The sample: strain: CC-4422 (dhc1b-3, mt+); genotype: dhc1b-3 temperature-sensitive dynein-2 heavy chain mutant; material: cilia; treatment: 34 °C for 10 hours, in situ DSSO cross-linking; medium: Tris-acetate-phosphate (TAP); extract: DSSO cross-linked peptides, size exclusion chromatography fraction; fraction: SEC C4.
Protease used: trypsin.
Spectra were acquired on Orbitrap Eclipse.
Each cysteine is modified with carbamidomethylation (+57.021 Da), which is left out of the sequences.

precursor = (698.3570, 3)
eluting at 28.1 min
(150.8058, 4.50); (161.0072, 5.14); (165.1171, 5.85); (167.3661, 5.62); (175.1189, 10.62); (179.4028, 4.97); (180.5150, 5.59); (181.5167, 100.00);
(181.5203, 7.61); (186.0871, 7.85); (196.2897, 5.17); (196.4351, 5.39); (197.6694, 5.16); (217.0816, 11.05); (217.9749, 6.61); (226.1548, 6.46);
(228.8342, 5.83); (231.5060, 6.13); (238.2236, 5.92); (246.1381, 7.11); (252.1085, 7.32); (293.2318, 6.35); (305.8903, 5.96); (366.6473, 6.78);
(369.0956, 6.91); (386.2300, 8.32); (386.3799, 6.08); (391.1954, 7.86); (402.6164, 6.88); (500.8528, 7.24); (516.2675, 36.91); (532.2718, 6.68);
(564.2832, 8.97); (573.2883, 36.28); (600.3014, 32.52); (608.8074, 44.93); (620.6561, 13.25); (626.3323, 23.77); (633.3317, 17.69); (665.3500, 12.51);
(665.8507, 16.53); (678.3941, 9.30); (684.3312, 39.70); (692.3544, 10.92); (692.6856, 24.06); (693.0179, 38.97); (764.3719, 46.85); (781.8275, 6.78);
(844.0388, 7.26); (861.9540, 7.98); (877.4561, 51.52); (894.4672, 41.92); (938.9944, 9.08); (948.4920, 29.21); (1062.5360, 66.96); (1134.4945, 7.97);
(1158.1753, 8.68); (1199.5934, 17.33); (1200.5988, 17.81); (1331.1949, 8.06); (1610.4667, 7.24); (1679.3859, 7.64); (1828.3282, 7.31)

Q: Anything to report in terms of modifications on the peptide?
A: No modifications to list.

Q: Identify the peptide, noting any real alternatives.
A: TDGPKANPLHNALMNSSAVR
Match confidence: 0.99

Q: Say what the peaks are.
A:
m/z 175.1189: y1
m/z 186.0871: int AN
m/z 217.0816: b2
m/z 226.1548: int PK
m/z 252.1085: int HN
m/z 391.1954: b8^2+
m/z 516.2675: b10^2+
m/z 564.2832: b11-H2O^2+
m/z 573.2883: b11^2+
m/z 600.3014: y11^2+
m/z 608.8074: b12^2+
m/z 626.3323: y18^3+
m/z 633.3317: y6
m/z 665.3500: b13^2+
m/z 665.8507: b13^2+ M+1
m/z 684.3312: b7
m/z 692.3544: precursor-H2O^3+
m/z 692.6856: precursor-NH3^3+
m/z 693.0179: precursor-NH3^3+ M+1
m/z 764.3719: y7
m/z 861.9540: y16^2+
m/z 877.4561: y8
m/z 894.4672: b9
m/z 938.9944: y18^2+
m/z 948.4920: y9
m/z 1062.5360: y10
m/z 1199.5934: y11
m/z 1200.5988: y11 M+1